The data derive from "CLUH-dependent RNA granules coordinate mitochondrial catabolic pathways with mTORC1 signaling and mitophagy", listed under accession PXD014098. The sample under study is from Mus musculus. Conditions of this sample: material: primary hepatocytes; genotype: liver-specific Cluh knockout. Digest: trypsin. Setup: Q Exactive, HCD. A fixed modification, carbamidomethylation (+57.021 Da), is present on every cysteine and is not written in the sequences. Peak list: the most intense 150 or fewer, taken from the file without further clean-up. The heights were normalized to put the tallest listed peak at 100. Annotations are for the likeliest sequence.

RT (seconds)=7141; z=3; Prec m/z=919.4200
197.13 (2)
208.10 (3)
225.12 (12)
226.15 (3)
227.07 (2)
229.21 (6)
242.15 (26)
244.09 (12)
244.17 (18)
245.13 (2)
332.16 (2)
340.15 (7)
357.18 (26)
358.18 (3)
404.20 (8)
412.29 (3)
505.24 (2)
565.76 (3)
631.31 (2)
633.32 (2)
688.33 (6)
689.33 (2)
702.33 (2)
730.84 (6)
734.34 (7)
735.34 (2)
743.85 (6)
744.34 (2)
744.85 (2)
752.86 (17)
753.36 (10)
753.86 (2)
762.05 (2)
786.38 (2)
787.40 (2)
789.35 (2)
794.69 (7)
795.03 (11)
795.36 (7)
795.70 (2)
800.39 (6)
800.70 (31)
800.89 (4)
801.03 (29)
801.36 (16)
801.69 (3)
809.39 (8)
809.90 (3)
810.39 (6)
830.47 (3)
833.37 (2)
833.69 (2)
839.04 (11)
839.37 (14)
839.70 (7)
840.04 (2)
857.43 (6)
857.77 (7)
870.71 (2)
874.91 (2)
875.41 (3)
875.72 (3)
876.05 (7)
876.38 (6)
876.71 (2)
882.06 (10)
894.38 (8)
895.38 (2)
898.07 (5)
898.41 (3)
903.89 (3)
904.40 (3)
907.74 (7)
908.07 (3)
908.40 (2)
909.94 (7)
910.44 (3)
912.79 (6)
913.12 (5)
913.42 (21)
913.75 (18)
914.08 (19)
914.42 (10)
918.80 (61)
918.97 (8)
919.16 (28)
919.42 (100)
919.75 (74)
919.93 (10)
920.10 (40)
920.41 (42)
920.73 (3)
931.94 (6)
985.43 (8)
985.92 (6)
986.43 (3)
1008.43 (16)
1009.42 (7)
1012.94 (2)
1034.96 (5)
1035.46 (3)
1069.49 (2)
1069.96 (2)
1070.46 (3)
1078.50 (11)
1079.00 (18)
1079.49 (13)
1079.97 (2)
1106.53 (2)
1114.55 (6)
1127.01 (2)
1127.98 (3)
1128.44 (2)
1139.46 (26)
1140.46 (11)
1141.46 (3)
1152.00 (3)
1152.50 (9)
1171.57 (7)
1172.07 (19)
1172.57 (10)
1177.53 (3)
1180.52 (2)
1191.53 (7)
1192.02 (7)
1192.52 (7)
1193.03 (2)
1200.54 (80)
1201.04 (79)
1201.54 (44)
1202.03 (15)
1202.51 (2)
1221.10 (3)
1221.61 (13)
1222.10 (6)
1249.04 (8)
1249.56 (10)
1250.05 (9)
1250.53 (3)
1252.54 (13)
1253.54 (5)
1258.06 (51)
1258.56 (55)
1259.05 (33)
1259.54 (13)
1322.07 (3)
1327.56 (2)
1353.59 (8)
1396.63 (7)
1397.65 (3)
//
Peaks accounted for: {"244.17": "y2 +PK", "404.20": "y3 +C", "505.24": "y4 +T", "734.34": "y6 +TQ", "894.38": "y7 +C", "1008.43": "y8 +N", "1139.46": "y9 +M", "1252.54": "y10 +I", "1353.59": "y11 +T", "903.89": "y14^2 +RCH", "985.43": "y15^2 +Y", "1034.96": "y16^2 +V", "1078.50": "y17^2 +S", "1152.00": "y18^2 +F", "1200.54": "y19^2 +P", "800.70": "y19^3", "1258.06": "y20^2 +D", "839.04": "y20^3", "1322.07": "y21^2 +Q", "242.15": "b2 +LQ", "357.18": "b3 +D", "688.33": "b6 +PFS", "787.40": "b7 +V", "702.33": "b11^2", "752.86": "b12^2 +T", "809.39": "b13^2 +I", "874.91": "b14^2 +M", "931.94": "b15^2 +N", "226.15": "y2-18", "1069.49": "y17-18^2", "1069.96": "y17-17^2", "1191.53": "y19-18^2", "1249.04": "y20-18^2", "225.12": "b2-17", "340.15": "b3-17", "1249.56": "b10-17", "743.85": "b12-18^2", "800.39": "b13-18^2", "913.42": "precursor-18^3", "919.42": "precursor^3", "244.09": "int. QD", "245.13": "int. PF", "332.16": "int. PFS", "358.18": "b3 M+1", "689.33": "b6 M+1", "735.34": "y6 M+1", "744.34": "b12-18^2 M+1", "744.85": "b12-18^2 M+2", "753.36": "b12^2 M+1", "753.86": "b12^2 M+2", "800.89": "b13-18^2 M+1", "801.03": "y19^3 M+1", "801.36": "y19^3 M+2", "801.69": "y19^3 M+3", "809.90": "b13^2 M+1", "839.37": "y20^3 M+1", "839.70": "y20^3 M+2", "840.04": "y20^3 M+3", "875.41": "b14^2 M+1", "895.38": "y7 M+1", "919.75": "precursor^3 M+1", "985.92": "y15^2 M+1", "986.43": "y15^2 M+2", "1035.46": "y16^2 M+1", "1070.46": "y17-17^2 M+1", "1079.00": "y17^2 M+1", "1140.46": "y9 M+1", "1141.46": "y9 M+2", "1152.50": "y18^2 M+1", "1192.02": "y19-18^2 M+1", "1192.52": "y19-18^2 M+2", "1193.03": "y19-18^2 M+3", "1201.04": "y19^2 M+1", "1201.54": "y19^2 M+2", "1202.03": "y19^2 M+3", "1253.54": "y10 M+1", "1258.56": "y20^2 M+1", "1259.05": "y20^2 M+2", "1259.54": "y20^2 M+3"}
Call: LQDPFSVYRCHTIMNCTQTCPK
Match probability: 0.99
Other contenders: -
Chemical formula: C116H182N34O36S4
Cleavages seen: 17 of 21
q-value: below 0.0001
Source protein: Succinate dehydrogenase [ubiquinone] iron-sulfur subunit, mitochondrial (Sdhb, Q9CQA3)
Taxon: Mus musculus